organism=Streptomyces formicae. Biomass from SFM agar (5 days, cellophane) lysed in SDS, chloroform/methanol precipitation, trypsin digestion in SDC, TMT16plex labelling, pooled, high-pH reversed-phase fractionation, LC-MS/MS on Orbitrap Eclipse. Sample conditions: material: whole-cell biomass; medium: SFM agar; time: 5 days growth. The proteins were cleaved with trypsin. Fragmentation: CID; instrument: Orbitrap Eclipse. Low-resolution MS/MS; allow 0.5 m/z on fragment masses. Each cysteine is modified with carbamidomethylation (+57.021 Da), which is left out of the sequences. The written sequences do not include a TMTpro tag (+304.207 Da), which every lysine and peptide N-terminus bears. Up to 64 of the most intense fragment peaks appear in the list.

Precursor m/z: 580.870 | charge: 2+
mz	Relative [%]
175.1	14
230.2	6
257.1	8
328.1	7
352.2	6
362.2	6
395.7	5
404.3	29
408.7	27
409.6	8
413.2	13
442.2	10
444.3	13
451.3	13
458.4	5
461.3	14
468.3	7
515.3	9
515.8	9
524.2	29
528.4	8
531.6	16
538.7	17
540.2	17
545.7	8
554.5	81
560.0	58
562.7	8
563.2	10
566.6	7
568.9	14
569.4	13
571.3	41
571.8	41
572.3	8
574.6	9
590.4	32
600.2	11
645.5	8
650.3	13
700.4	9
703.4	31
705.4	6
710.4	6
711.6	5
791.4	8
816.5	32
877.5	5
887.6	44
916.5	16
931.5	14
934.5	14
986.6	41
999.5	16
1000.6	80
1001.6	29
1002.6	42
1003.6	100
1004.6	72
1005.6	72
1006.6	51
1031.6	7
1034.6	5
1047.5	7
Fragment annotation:
175.1 → y1 +R
458.4 → y4 +IAV
571.3 → y5 +I
700.4 → y6 +E
362.2 → b1 +G
461.3 → b2 +V
590.4 → b3 +E
703.4 → b4 +I
816.5 → b5 +I
887.6 → b6 +A
986.6 → b7 +V
257.1 → y2-NH3
328.1 → y3-NH3
571.8 → prec-H2O^2+
Leading candidate: GVEIIAVR
Match probability: 0.99
Molecular formula: C46[13C]7H94N12[15N]2O14
Cleavages seen: 7 of 7
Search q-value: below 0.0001
Protein match: 2,3,4,5-tetrahydropyridine-2,6-dicarboxylate N-succinyltransferase (dapD, A0A291Q5Z2)
Residues: 72-79
Organism: Streptomyces formicae
Precursor neutral mass: 1159.725 Da
Order taken from the database: none